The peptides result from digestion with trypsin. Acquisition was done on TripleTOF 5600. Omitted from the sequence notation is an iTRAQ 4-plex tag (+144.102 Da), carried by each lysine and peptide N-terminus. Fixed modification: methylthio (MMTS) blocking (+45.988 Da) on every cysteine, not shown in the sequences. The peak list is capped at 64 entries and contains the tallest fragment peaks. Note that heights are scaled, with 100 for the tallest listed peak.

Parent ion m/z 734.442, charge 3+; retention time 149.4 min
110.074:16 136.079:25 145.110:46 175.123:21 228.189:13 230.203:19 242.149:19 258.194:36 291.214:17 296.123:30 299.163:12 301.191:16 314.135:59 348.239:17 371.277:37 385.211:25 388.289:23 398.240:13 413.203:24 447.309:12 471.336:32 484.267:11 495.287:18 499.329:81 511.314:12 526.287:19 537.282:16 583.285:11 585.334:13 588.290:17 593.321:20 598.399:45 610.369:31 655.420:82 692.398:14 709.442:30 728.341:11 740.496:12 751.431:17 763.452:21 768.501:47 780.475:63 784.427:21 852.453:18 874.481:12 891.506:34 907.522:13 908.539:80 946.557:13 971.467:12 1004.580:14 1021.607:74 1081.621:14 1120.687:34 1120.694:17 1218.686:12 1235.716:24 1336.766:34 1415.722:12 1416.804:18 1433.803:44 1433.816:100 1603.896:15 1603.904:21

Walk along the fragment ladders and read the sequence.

The precursor at m/z 734.442 with charge 3+ has a neutral mass of 2200.304 Da.

Reading the y ions from the C-terminus, with water plus a proton (19.018) as the start:
y2 447.309: +428.291 = a gap that could be K(+144.10) + R
y3 610.369: +163.060 = Y
y4 709.442: +99.073 = V
y5 780.475: +71.033 = A
y6 908.539: +128.064 = Q
y7 1021.607: +113.068 = L/I
y8 1120.694: +99.087 = V
y9 1235.716: +115.022 = D
y10 1336.766: +101.050 = T
y11 1433.816: +97.050 = P
y13 1603.904: +170.088 = a gap that could be A + V, or G + L/I
Mass difference, last y ion to MH+: 597.41 = a gap, not read here

b series, N-terminal end first, starting from the mass of a proton (1.007):
b1 258.194: +257.187 = L/I with the terminal +144.10
b2 371.277: +113.083 = L/I
b3 499.329: +128.052 = Q
b4 598.399: +99.070 = V
b5 655.420: +57.021 = G
b6 768.501: +113.081 = L/I
b? 1081.621: +313.120 = a gap, not read here

From these steps alone: LLQVGLPTDVLQAVY<428.291>. Any L could be I.

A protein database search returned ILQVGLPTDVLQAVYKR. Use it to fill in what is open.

K(itraq4)R accounts for the 428.291 gap (calc. 428.298).
Its calculated mass is 2200.319 Da, and the precursor gives 2200.304.

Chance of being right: 0.99
Explained peaks:
mz,ion
145.110,whole tag
230.203,a1
242.149,int LQ
258.194,b1
371.277,b2
447.309,y2
471.336,a3
499.329,b3
511.314,y7²⁺
598.399,b4
610.369,y3
655.420,b5
709.442,y4
763.452,y5-NH3
768.501,b6
780.475,y5
891.506,y6-NH3
907.522,y15-NH3²⁺
908.539,y6
1004.580,y7-NH3
1021.607,y7
1081.621,b9
1120.694,y8
1218.686,y9-NH3
1235.716,y9
1336.766,y10
1416.804,y11-NH3
1433.816,y11
1603.904,y13